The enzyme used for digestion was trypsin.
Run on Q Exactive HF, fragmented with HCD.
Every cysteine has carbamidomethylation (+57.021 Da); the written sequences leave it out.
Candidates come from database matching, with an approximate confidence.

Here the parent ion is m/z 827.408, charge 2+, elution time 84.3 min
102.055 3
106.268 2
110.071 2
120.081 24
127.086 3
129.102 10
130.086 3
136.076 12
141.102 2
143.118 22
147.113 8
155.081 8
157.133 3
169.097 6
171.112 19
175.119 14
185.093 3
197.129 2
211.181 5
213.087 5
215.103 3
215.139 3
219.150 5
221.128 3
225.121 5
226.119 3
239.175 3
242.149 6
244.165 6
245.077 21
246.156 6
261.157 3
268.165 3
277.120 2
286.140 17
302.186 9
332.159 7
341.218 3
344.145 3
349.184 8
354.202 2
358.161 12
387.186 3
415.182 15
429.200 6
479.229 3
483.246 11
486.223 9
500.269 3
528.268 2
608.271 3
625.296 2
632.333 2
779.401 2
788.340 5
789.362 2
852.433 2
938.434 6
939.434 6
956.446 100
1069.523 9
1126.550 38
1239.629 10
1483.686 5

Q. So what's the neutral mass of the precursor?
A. From (m/z − 1.00728) × 2 we get 1652.801 Da.

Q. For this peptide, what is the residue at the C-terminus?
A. R = arginine.

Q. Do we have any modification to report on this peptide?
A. Nope.

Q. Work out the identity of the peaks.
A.
102.06,E immonium
120.08,F immonium
136.08,Y immonium
141.10,internal PA-CO
143.12,a2
169.10,internal PA
171.11,b2
175.12,y1
215.10,internal VD
245.08,internal DE
268.17,internal GLP
277.12,internal FE
286.14,b3
332.16,y3-NH3
344.15,internal VDE
349.18,y3
358.16,internal DEL
387.19,a4
415.18,b4
479.23,internal PAYF
500.27,a5
528.27,b5
608.27,y5-NH3
625.30,y5
938.43,y8-H2O
939.43,y8-NH3
956.45,y8
1069.52,y9
1126.55,y10
1239.63,y11
1483.69,y13

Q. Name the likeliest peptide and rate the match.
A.
1. AVDELGLPAYFESSR (0.99)

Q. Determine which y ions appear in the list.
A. y1, y3, y5, y8, y9, y10, y11 and y13.

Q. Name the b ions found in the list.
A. b2, b3, b4 and b5.

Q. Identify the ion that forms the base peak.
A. m/z 956.446, ion y8, the last 8 residues (PAYFESSR), charge 1+.

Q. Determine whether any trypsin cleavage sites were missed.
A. Zero missed sites.